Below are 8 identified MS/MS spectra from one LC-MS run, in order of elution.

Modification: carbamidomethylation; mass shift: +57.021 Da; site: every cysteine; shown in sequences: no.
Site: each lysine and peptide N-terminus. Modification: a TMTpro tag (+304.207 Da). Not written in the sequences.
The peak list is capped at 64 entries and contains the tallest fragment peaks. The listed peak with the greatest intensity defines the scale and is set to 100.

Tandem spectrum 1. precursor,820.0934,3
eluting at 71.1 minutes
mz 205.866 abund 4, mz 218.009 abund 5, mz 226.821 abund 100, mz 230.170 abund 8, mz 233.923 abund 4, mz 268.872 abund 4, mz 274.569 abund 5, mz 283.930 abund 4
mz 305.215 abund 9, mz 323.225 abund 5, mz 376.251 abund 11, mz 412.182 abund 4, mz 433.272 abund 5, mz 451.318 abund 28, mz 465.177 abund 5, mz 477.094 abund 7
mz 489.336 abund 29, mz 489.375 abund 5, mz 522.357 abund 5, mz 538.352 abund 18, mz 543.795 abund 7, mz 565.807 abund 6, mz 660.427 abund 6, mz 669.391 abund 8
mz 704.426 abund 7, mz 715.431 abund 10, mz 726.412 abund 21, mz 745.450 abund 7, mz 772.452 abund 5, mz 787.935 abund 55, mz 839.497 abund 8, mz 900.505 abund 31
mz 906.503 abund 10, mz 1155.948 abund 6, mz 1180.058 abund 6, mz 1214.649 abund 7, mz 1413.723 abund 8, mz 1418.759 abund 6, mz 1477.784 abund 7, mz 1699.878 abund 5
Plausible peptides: {"AIPEGQWQSCSALGMSK": "99%"}
Fragment ions: 305.215 -> whole tag | 376.251 -> b1 | 412.182 -> int PEGQ | 451.318 -> y1 | 489.336 -> b2 | 538.352 -> y2 | 669.391 -> y3 | 715.431 -> b4 | 726.412 -> y4 | 772.452 -> b5 | 839.497 -> y5 | 900.505 -> b6 | 1214.649 -> b8

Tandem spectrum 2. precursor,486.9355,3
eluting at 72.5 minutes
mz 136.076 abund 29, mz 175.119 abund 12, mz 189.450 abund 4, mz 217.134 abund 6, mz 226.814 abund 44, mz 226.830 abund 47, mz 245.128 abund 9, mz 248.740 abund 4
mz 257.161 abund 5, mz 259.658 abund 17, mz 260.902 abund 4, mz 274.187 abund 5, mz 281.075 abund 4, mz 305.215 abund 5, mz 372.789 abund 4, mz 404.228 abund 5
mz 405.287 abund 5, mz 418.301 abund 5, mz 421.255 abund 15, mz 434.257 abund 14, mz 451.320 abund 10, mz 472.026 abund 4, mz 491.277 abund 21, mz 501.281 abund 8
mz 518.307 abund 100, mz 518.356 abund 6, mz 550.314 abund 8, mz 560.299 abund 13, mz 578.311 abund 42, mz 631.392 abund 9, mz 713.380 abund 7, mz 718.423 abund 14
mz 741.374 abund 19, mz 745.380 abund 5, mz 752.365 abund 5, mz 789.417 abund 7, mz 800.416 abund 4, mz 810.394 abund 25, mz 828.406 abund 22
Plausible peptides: {"EGSYSLPFVR": "99%"}
Fragment ions: 136.076 -> imm Y | 175.119 -> y1 | 217.134 -> int PF-CO | 245.128 -> int PF | 257.161 -> y2-NH3 | 259.658 -> y4++ | 274.187 -> y2 | 305.215 -> whole tag | 404.228 -> y3-NH3 | 421.255 -> y3 | 434.257 -> b1 | 491.277 -> b2 | 501.281 -> y4-NH3 | 518.307 -> y4 | 550.314 -> a3 | 560.299 -> b3-H2O | 578.311 -> b3 | 631.392 -> y5 | 713.380 -> a4 | 718.423 -> y6 | 741.374 -> b4 | 810.394 -> b5-H2O | 828.406 -> b5

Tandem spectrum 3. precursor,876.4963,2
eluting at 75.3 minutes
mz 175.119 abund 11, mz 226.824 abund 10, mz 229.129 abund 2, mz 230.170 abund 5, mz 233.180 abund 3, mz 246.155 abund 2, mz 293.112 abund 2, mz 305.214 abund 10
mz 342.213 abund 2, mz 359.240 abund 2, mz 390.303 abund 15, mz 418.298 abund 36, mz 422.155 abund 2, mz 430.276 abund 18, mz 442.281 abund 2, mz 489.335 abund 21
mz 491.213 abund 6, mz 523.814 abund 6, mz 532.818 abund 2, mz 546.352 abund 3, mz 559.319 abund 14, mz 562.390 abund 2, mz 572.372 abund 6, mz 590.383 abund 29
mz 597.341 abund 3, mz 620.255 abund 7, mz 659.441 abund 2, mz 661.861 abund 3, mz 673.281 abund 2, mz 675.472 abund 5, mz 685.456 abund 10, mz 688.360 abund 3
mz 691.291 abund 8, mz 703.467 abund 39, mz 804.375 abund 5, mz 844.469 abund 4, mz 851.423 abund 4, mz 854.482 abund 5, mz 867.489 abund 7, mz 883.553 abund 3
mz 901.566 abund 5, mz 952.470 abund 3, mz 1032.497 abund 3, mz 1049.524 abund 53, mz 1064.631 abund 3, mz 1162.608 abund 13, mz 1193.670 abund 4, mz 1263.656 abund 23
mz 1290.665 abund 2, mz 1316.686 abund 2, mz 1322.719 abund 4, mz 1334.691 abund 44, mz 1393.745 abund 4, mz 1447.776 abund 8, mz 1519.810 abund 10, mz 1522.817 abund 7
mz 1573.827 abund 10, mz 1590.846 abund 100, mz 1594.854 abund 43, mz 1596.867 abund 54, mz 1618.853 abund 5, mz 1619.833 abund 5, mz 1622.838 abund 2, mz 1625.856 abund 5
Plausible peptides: {"LATLPTYEEAIAR": "99%"}
Fragment ions: 175.119 -> y1 | 229.129 -> y2-NH3 | 246.155 -> y2 | 293.112 -> int YE | 305.214 -> whole tag | 342.213 -> y3-NH3 | 359.240 -> y3 | 390.303 -> a1 | 418.298 -> b1 | 422.155 -> int YEE | 430.276 -> y4 | 489.335 -> b2 | 491.213 -> int PTYE | 559.319 -> y5 | 562.390 -> a3 | 572.372 -> b3-H2O | 590.383 -> b3 | 620.255 -> int PTYEE | 675.472 -> a4 | 685.456 -> b4-H2O | 688.360 -> y6 | 691.291 -> int PTYEEA | 703.467 -> b4 | 851.423 -> y7 | 867.489 -> p-H2O++ | 883.553 -> b6-H2O | 901.566 -> b6 | 952.470 -> y8 | 1032.497 -> y9-NH3 | 1049.524 -> y9 | 1064.631 -> b7 | 1162.608 -> y10 | 1193.670 -> b8 | 1263.656 -> y11 | 1316.686 -> y12-H2O | 1322.719 -> b9 | 1334.691 -> y12 | 1393.745 -> b10

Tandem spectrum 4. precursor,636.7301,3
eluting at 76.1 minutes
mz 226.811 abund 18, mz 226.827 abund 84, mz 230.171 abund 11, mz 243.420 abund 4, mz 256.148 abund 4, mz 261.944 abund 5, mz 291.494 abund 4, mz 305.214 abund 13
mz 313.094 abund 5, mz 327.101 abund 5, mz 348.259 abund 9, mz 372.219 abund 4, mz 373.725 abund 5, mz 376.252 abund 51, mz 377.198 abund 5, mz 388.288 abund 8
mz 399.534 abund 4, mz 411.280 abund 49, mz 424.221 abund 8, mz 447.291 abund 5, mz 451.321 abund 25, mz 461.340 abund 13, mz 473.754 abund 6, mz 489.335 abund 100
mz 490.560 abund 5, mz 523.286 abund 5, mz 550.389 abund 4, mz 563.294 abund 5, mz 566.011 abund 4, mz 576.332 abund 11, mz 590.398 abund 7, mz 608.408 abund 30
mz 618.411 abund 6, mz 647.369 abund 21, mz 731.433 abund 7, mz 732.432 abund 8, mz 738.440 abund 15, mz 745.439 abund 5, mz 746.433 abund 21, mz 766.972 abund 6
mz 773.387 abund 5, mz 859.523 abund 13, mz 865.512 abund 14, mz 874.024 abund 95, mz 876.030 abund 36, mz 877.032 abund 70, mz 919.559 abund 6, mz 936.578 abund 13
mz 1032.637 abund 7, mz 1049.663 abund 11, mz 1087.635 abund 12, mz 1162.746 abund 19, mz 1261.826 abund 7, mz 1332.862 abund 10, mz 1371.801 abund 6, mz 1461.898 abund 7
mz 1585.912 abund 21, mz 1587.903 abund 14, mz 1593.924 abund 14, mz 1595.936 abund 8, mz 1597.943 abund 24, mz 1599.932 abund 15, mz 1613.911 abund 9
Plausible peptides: {"AAEAVIIDTIRK": "99%"}
Fragment ions: 305.214 -> whole tag | 348.259 -> a1 | 376.252 -> b1 | 411.280 -> y4++ | 447.291 -> b2 | 451.321 -> y1 | 576.332 -> b3 | 590.398 -> y2-NH3 | 647.369 -> b4 | 746.433 -> b5 | 766.972 -> y11++ | 859.523 -> b6 | 919.559 -> y5-NH3 | 936.578 -> y5 | 1032.637 -> y6-NH3 | 1049.663 -> y6 | 1087.635 -> b8 | 1162.746 -> y7 | 1261.826 -> y8 | 1332.862 -> y9 | 1461.898 -> y10

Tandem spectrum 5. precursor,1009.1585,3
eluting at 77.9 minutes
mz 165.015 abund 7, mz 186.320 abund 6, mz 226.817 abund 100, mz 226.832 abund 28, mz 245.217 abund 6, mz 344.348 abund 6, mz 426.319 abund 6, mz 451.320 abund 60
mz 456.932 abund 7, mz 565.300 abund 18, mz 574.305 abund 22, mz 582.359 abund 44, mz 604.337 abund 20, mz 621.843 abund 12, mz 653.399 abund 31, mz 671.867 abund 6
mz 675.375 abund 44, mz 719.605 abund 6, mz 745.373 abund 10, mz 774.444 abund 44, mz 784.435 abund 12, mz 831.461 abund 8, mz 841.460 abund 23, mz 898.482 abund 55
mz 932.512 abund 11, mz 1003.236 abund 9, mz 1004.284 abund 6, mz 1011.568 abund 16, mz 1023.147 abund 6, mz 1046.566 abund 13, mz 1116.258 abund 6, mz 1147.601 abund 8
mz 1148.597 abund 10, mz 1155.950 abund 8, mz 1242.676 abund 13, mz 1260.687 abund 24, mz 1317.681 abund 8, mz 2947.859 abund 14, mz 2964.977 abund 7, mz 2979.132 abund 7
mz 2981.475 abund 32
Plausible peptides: {"NGQAVGTNTIGSSEACM(ox)LGGM(ox)AMK": "90%"}
Fragment ions: 451.320 -> y1 | 582.359 -> y2 | 604.337 -> b3 | 653.399 -> y3 | 675.375 -> b4 | 774.444 -> b5 | 831.461 -> b6 | 932.512 -> b7 | 1147.601 -> b9 | 1148.597 -> b9 13C | 1242.676 -> b10-H2O | 1260.687 -> b10

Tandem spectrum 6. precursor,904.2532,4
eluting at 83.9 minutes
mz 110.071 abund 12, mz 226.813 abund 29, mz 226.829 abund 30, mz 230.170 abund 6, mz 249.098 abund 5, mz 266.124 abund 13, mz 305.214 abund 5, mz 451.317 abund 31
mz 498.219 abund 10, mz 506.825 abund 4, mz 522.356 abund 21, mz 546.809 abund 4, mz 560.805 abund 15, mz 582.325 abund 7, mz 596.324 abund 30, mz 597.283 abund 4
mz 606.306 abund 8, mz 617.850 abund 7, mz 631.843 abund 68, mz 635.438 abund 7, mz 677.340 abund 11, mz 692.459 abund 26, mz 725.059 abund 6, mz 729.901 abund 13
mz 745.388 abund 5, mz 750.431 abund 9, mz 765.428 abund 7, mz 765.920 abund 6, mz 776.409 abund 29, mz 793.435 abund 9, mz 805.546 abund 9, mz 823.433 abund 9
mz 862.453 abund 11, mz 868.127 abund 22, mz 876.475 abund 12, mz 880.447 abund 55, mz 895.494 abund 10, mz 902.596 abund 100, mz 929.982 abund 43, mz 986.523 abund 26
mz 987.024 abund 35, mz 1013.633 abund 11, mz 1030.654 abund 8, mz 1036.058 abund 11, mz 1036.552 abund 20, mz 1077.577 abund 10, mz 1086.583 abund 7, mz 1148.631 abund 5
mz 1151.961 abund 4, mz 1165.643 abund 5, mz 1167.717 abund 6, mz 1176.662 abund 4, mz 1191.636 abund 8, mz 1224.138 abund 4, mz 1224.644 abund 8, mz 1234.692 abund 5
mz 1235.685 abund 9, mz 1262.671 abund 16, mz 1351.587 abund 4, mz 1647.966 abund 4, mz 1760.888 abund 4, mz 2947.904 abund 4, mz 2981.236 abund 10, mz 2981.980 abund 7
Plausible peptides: {"GRDVYPQAAPVADDVLVTFQHQPIGLAK": "99%"}
Fragment ions: 110.071 -> imm H | 266.124 -> int QH | 305.214 -> whole tag | 451.317 -> y1 | 498.219 -> int PVADD | 522.356 -> y2 | 560.805 -> b7++ | 596.324 -> b8++ | 597.283 -> int PVADDV | 631.843 -> b9++ | 635.438 -> y3 | 692.459 -> y4 | 729.901 -> b11++ | 765.428 -> b12++ | 805.546 -> y5 | 880.447 -> b14++ | 895.494 -> b5 | 902.596 -> y6 | 929.982 -> b15++ | 986.523 -> b16++ | 987.024 -> b16++ 13C | 1013.633 -> y7-NH3 | 1030.654 -> y7 | 1036.058 -> b17++ | 1036.552 -> b17++ 13C | 1077.577 -> b18-H2O++ | 1086.583 -> b18++ | 1167.717 -> y8 | 1176.662 -> y19++ | 1191.636 -> b8 | 1224.138 -> b20++ | 1224.644 -> b20++ 13C | 1262.671 -> b9

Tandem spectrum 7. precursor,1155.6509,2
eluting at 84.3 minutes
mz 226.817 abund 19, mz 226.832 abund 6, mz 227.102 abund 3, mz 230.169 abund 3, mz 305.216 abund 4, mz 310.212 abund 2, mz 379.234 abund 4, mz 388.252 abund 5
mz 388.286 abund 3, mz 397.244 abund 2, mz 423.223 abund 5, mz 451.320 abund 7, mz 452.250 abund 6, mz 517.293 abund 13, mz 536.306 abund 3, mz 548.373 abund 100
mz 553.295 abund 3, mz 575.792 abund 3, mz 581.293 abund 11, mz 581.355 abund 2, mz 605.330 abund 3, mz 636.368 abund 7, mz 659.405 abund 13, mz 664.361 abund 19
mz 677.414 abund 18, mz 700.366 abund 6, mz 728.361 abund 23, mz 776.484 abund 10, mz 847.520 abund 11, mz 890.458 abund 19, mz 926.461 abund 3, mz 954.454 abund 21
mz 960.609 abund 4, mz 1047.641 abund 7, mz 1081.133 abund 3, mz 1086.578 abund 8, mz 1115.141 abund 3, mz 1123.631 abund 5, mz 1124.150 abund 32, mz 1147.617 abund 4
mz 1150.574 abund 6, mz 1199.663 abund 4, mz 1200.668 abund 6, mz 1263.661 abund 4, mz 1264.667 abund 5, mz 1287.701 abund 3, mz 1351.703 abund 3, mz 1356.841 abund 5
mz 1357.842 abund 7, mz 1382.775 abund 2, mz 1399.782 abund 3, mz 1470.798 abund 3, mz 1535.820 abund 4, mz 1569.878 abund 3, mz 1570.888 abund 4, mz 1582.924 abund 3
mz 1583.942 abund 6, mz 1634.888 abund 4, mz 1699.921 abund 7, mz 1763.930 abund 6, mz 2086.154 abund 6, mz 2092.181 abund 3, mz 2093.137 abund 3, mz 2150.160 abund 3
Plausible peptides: {"M(ox)EFPEPVISIAVEPK": "99%"}
Fragment ions: 227.102 -> int PE | 305.216 -> whole tag | 310.212 -> int PVI | 397.244 -> int PVIS | 423.223 -> int PEPV | 451.320 -> y1 | 452.250 -> b1 | 517.293 -> b2-CH4SO | 536.306 -> int PEPVI | 548.373 -> y2 | 553.295 -> a2 | 581.293 -> b2 | 659.405 -> y3-H2O | 664.361 -> b3-CH4SO | 677.414 -> y3 | 700.366 -> a3 | 728.361 -> b3 | 776.484 -> y4 | 847.520 -> y5 | 890.458 -> b5-CH4SO | 926.461 -> a5 | 954.454 -> b5 | 960.609 -> y6 | 1047.641 -> y7 | 1086.578 -> b7-CH4SO | 1150.574 -> b7 | 1199.663 -> b8-CH4SO | 1200.668 -> b8-CH4SO 13C | 1263.661 -> b8 | 1264.667 -> b8 13C | 1356.841 -> y10 | 1357.842 -> y10 13C | 1399.782 -> b10-CH4SO | 1569.878 -> b12-CH4SO | 1570.888 -> b12-CH4SO 13C | 1582.924 -> y12

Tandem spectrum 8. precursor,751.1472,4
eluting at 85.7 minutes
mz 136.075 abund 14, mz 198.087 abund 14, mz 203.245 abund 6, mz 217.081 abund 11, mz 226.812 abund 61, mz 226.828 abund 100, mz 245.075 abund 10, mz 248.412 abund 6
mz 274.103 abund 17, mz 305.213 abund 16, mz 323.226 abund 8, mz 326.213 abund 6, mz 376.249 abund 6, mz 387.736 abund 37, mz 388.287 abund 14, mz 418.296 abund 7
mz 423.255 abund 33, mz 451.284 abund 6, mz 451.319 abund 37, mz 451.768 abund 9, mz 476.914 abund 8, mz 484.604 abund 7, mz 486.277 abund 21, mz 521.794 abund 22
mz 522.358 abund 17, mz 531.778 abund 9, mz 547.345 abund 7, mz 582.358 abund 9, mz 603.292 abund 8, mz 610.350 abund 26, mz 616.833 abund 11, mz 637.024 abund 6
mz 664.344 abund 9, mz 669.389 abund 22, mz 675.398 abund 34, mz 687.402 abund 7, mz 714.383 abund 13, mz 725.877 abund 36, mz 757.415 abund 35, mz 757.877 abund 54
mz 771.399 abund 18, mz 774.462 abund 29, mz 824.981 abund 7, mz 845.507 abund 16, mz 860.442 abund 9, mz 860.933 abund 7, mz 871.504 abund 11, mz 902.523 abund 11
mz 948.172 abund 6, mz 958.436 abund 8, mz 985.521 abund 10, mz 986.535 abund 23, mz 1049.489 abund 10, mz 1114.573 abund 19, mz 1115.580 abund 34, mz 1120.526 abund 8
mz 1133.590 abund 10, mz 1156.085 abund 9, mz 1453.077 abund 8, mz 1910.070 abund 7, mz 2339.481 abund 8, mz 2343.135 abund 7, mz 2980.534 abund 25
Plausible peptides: {"ELAGVAGCAVAIAPPEMYIDM(ox)AK": "90%"}
Fragment ions: 136.075 -> imm Y | 305.213 -> whole tag | 451.319 -> y1 | 522.358 -> y2 | 547.345 -> b2 | 669.389 -> y3 | 675.398 -> b4 | 725.877 -> y10-CH4SO++ | 757.877 -> y10++ | 774.462 -> b5 | 845.507 -> b6 | 902.523 -> b7 | 1115.580 -> b9-H2O | 1133.590 -> b9

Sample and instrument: enzyme=trypsin. Acquisition instrument: Orbitrap Fusion Lumos.